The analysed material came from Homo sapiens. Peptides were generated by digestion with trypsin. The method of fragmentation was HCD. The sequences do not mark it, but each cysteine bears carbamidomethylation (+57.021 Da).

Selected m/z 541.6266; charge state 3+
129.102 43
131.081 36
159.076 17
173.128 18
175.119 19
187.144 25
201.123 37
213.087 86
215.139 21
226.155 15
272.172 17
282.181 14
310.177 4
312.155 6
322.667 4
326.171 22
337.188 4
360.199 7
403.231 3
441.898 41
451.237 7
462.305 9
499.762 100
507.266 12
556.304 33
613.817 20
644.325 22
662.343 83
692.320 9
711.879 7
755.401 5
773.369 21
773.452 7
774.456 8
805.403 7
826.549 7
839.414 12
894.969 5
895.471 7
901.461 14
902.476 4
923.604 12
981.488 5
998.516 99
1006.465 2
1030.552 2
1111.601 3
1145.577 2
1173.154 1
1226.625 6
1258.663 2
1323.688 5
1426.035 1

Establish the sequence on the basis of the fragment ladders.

Charge 3+ and m/z 541.6266 put the neutral mass of the precursor at 1621.858 Da.

Beginning at water plus a proton (19.018), read the y ions from the C-terminus:
y1 175.119: +156.101 = R
y3 360.199: +185.080 = tentatively A + N, or G + Q, order unknown
y4 507.266: +147.067 = F
y5 644.325: +137.059 = H
y6 773.369: +129.044 = E
y7 901.461: +128.092 = K
y8 998.516: +97.055 = P
y9 1111.601: +113.085 = L/I
y10 1226.625: +115.024 = D
y11 1323.688: +97.063 = P
From the end of the y ladder to the whole peptide (MH+): 299.18 = tentatively L/I + W, order unknown

Putting the steps together: (299.18 Da)PDLPKEHF(185.080 Da)R. This is not a full sequence. Mass does not tell L from I, so L stands for either.

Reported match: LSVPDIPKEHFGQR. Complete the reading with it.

The gap of 299.18 is LSV, calculated 299.185.
The gap of 185.080 is GQ, calculated 185.080.
The whole peptide comes to 1621.858 Da, against 1621.858 measured.

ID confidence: high
Fragment ions: a2 (173.128); y1 (175.119); b2 (201.123); internal-PD (213.087); internal-PK (226.155); b3-H2O (282.181); internal-VPD (312.155); y5++ (322.667); internal-PDI (326.171); y3 (360.199); y11+++ (441.898); y7++ (451.237); y8++ (499.762); y4 (507.266); y9++ (556.304); y10++ (613.817); y5 (644.325); y11++ (662.343); y12++ (711.879); y13++ (755.401); y6 (773.369); y7 (901.461); y8-NH3 (981.488); y8 (998.516); y9 (1111.601); y10 (1226.625); y11 (1323.688)